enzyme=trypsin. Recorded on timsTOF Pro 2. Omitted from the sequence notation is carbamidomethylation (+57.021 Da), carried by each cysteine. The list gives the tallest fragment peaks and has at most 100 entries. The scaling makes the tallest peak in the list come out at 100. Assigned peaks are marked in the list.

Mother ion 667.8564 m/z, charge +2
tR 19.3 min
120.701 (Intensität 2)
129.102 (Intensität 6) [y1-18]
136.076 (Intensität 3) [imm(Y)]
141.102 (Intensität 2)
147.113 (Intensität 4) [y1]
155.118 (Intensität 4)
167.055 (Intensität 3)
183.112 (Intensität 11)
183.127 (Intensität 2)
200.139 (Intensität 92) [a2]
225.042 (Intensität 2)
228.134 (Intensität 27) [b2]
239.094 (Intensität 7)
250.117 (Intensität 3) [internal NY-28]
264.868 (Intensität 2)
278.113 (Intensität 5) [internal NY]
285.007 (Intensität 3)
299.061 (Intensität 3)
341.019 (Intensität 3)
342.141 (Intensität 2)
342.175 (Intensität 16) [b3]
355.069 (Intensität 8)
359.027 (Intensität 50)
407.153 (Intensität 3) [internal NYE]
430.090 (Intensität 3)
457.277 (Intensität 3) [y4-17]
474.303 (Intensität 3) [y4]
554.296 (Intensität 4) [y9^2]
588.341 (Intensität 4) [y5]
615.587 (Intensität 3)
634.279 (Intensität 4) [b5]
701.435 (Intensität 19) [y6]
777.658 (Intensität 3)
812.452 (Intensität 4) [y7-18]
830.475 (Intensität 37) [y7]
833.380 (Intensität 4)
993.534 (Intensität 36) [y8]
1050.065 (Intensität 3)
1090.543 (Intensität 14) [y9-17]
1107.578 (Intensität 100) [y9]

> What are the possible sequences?
NINYELNQAKK [99%]

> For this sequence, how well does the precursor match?
The m/z should be 667.8568 in theory, so the error is -0.6 ppm.

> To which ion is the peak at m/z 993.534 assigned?
m/z 993.534 is labelled y8, which refers to the last 8 residues (YELNQAKK), charge 1+.

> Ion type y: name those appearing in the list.
y1, y4, y5, y6, y7, y8 and y9.